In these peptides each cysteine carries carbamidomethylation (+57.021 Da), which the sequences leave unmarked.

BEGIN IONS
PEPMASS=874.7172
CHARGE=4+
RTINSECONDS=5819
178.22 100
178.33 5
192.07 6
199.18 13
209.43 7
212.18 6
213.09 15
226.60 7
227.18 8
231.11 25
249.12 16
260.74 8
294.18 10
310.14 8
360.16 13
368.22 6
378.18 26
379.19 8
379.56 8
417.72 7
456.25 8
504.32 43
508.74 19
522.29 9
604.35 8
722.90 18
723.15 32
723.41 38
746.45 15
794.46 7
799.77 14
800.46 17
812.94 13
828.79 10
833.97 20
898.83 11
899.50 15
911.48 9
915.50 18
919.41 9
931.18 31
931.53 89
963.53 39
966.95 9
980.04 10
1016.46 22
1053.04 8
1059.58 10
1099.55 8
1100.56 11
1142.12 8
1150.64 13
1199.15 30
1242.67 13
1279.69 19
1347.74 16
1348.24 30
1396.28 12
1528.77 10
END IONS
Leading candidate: FTFPDPPPLSPPVLGLHGVTFGYQGQK[+114.0429]PLFK, 90%
Explained intensity: 52% | Cleavages seen: 13 of 30 | Stretches of unproven order: F1-T2, F3-D5, P8-L9, P12-F21, G22-Y23, G25-Q26, P28-L29, F30-K31
Annotated peaks: 294.18 = y2 | 504.32 = y4 | 746.45 = y5 | 931.53 = y7 | 1059.58 = y8 | 1279.69 = y10 | 1150.64 = y20++ | 1199.15 = y21++ | 799.77 = y21+++ | 1242.67 = y22++ | 828.79 = y22+++ | 1347.74 = y24++ | 898.83 = y24+++ | 1396.28 = y25++ | 931.18 = y25+++ | 963.53 = y26+++ | 249.12 = b2 | 1099.55 = b10 | 1142.12 = y20-NH3++ | 231.11 = b2-H2O | 378.18 = b3-H2O | 213.09 = internal-PD | 310.14 = internal-PDP | 360.16 = internal-FPD | 1100.56 = b10 isotope | 1348.24 = y24++ isotope

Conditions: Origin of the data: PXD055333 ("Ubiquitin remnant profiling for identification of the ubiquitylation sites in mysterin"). The sample was taken from Homo sapiens. Conditions of this sample: strain: HEK293T; material: cells; genotype: mysterin RING finger mutant (H4014N) overexpression; extract: K-ε-GG ubiquitin remnant peptide enrichment. The digest was prepared with trypsin. Recorded with HCD fragmentation (instrument: Orbitrap Fusion Lumos).